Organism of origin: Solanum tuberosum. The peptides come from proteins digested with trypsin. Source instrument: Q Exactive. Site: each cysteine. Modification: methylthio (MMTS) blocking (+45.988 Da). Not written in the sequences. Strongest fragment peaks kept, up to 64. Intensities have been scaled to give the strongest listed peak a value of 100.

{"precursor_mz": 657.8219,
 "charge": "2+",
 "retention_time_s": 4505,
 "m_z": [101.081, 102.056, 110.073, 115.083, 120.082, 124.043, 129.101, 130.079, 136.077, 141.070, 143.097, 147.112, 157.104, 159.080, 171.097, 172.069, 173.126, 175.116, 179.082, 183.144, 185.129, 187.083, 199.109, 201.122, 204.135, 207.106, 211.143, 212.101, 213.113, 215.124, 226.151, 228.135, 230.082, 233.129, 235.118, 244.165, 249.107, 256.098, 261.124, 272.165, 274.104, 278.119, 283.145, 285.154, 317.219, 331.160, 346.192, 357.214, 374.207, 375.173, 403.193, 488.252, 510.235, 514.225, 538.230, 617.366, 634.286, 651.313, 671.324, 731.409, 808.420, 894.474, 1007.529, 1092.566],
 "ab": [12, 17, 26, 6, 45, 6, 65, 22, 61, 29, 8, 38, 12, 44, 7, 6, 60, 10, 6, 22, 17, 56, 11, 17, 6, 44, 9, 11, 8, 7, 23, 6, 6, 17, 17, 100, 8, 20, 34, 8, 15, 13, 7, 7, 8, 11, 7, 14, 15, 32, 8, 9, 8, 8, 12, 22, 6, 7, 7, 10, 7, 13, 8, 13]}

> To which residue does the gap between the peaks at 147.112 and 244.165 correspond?
Observed difference: 97.053. Matching residue: proline (P). Residue mass: 97.053.

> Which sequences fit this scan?
GESFYNPYIPK (confidence 99%)

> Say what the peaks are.
147.112: y1, 244.165: y2, 617.366: y5, 731.409: y6, 894.474: y7, 274.104: b3, 129.101: y1-H2O, 374.207: internal PYI, 488.252: internal NPYI, 538.230: internal YNPY, 102.056: immonium E, 120.082: immonium F, 136.077: immonium Y

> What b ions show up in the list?
b3.